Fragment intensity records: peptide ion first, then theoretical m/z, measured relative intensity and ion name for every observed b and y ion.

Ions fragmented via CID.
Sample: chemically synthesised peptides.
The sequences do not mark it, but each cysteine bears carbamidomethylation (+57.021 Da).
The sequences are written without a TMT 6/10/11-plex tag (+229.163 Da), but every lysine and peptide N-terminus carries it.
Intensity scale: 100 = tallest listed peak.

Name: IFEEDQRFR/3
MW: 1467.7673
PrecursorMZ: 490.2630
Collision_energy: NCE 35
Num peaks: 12
175.119 2 y1
303.677 100 y4++
322.187 5 y2
343.254 4 b1
361.191 8 y5++
425.712 17 y6++
563.767 2 y8++
574.301 3 b7++
619.365 10 b3
647.835 2 b8++
748.408 4 b4
863.435 35 b5

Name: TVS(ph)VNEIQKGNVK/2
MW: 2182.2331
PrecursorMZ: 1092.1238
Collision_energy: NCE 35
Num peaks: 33
331.218 3 b1
376.276 29 y1
430.286 8 b2
475.344 5 y2
589.387 4 y3
597.285 1 b3
622.908 2 y7++
646.409 18 y4
687.429 2 y8++
696.353 2 b4
744.451 4 y9++
769.423 1 b9++
793.985 9 y10++
797.934 5 b10++
810.396 6 b5
854.955 9 b11++
877.484 13 y11++
904.490 58 b12++
927.019 5 y12++
939.439 17 b6
1003.666 78 y5
1052.523 100 b7
1131.725 12 y6
1180.581 4 b8
1244.809 15 y7
1373.852 6 y8
1487.895 12 y9
1537.839 4 b9
1586.963 13 y10
1594.861 2 b10
1708.904 2 b11
1753.961 1 y11
1807.972 6 b12

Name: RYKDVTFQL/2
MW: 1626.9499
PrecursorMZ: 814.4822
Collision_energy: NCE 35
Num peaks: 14
386.271 3 b1
511.313 100 b4++
560.848 6 b5++
607.345 2 y5
611.371 9 b6++
684.906 22 b7++
748.935 85 b8++
906.593 2 b3
1021.620 13 b4
1079.630 2 y7
1120.688 2 b5
1221.736 2 b6
1242.693 4 y8
1368.804 4 b7

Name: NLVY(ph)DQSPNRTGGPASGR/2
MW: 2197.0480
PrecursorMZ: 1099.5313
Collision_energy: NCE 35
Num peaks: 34
344.213 7 b1
429.731 4 y9++
457.297 15 b2
487.262 4 y5
535.279 4 y11++
544.284 4 y6
556.366 16 b3
601.305 10 y7
642.824 4 y13++
702.353 11 y8
799.395 7 b4
856.404 2 b13++
858.454 5 y9
914.422 100 b5
927.928 4 y17++
940.449 3 b15++
972.497 20 y10
1012.475 11 b17++
1042.481 68 b6
1069.550 40 y11
1129.513 7 b7
1156.582 10 y12
1226.566 2 b8
1284.640 65 y13
1340.609 6 b9
1399.667 4 y14
1496.710 6 b10
1597.757 2 b11
1642.697 7 y15
1654.779 3 b12
1711.800 3 b13
1741.765 3 y16
1854.849 2 y17
1879.890 3 b15

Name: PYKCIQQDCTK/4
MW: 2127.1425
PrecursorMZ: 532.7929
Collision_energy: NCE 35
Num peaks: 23
239.165 9 y2++
319.181 11 y3++
327.223 7 b1
376.276 83 y1
424.276 39 b3++
440.723 26 y5++
477.323 80 y2
490.286 46 b2
504.291 43 b4++
504.753 26 y6++
546.962 15 y9+++
560.833 76 b5++
601.316 13 y10+++
624.862 100 b6++
637.354 65 y3
641.310 7 y8++
688.892 43 b7++
746.405 26 b8++
752.381 48 y4
819.939 4 y9++
826.420 7 b9++
880.440 22 y5
1008.498 4 y6

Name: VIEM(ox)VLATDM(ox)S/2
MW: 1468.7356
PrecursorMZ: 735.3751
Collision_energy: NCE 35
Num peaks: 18
253.085 10 y2
329.239 3 b1
368.112 19 y3
442.323 6 b2
469.160 36 y4
540.197 45 y5
571.365 3 b3
653.281 22 y6
718.401 18 b4
752.349 3 y7
817.469 33 b5
899.385 2 y8
930.553 97 b6
1001.590 100 b7
1028.427 5 y9
1102.638 47 b8
1141.512 2 y10
1217.665 21 b9

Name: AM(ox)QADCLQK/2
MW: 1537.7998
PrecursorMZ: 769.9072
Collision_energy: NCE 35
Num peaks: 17
301.207 12 b1
376.276 29 y1
448.243 6 b2
504.334 21 y2
576.301 7 b3
617.418 8 y3
619.807 5 y8++
647.338 12 b4
762.365 45 b5
777.449 100 y4
892.476 22 y5
922.396 6 b6
963.513 17 y6
1035.480 12 b7
1091.572 11 y7
1163.539 18 b8
1238.607 9 y8

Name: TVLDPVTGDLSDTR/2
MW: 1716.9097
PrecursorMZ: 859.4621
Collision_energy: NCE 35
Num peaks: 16
276.167 14 y2
331.218 4 b1
430.286 6 b2
543.370 7 b3
591.310 21 y5
658.397 100 b4
763.358 1 y7
955.566 1 b7
1060.527 92 y10
1127.615 18 b9
1175.554 5 y11
1240.699 2 b10
1288.638 5 y12
1387.706 3 y13
1442.758 23 b12
1543.805 1 b13

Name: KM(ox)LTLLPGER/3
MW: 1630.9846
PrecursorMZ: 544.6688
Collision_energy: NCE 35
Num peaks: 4
458.236 1 y4
523.289 100 y9++
587.428 3 b1
729.444 3 b9++

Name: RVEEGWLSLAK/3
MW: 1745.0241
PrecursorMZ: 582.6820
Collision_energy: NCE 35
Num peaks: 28
280.702 5 y3++
307.695 11 b3++
372.216 16 b4++
376.276 45 y1
380.760 1 y5++
386.271 6 b1
400.727 13 b5++
447.313 100 y2
473.800 15 y6++
485.340 6 b2
493.766 84 b6++
502.311 1 y7++
550.309 68 b7++
566.832 2 y8++
593.825 36 b8++
614.382 3 b3
647.429 90 y4
650.367 29 b9++
685.885 36 b10++
743.425 3 b4
760.513 16 y5
800.446 5 b5
946.592 2 y6
986.526 17 b6
1003.614 5 y7
1099.610 8 b7
1132.656 2 y8
1186.642 4 b8

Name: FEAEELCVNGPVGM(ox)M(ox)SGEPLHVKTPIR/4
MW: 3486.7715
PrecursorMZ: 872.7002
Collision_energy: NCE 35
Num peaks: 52
377.239 3 b1
385.256 3 y3
422.284 3 y5++
471.819 5 y6++
473.628 3 y10+++
486.303 2 y4
506.281 6 b2
540.348 6 y7++
570.657 6 y13+++
577.318 6 b3
619.669 3 y14+++
638.676 31 y15+++
645.416 31 y9++
704.050 100 y17+++
706.361 18 b4
709.938 5 y10++
723.057 66 y18+++
738.448 21 y11++
761.071 50 y19+++
781.964 31 y12++
794.094 31 y20+++
835.404 55 b5
843.561 19 y5
847.438 26 y21+++
855.482 39 y13++
885.132 2 y22+++
928.147 3 y23+++
929.000 27 y14++
942.630 5 y6
948.488 55 b6
957.511 97 y15++
994.840 6 y25+++
1007.045 11 y16++
1035.182 6 b24+++
1037.854 8 y26+++
1055.571 68 y17++
1079.689 3 y7
1084.082 63 y18++
1105.227 5 b26+++
1108.518 39 b7
1141.103 77 y19++
1190.638 21 y20++
1192.773 3 y8
1207.587 26 b8
1270.653 10 y21++
1273.582 2 b21++
1289.826 2 y9
1321.630 31 b9
1323.116 16 b22++
1327.195 2 y22++
1378.651 18 b10
1574.772 3 b12

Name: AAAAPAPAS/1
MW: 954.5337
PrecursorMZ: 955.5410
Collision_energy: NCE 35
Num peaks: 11
301.207 8 b1
345.177 2 y4
372.244 20 b2
442.230 46 y5
443.282 43 b3
513.267 4 y6
514.319 100 b4
611.371 8 b5
655.341 2 y8
682.409 1 b6
779.461 12 b7

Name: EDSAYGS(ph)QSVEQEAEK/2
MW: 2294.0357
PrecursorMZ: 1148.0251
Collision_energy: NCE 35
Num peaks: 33
359.213 13 b1
376.276 42 y1
474.240 100 b2
505.318 28 y2
561.272 35 b3
576.355 60 y3
632.309 51 b4
705.398 37 y4
750.843 9 y11++
795.372 62 b5
832.374 24 y12++
833.457 62 y5
852.394 22 b6
911.409 13 y14++
962.499 59 y6
968.922 9 y15++
1019.392 32 b7
1061.568 54 y7
1148.600 7 y8
1234.483 2 b9
1276.658 34 y9
1333.551 2 b10
1443.657 4 y10
1462.594 18 b11
1500.678 15 y11
1590.652 8 b12
1663.741 12 y12
1719.695 12 b13
1734.778 4 y13
1790.732 6 b14
1821.811 55 y14
1919.775 14 b15
1936.838 2 y15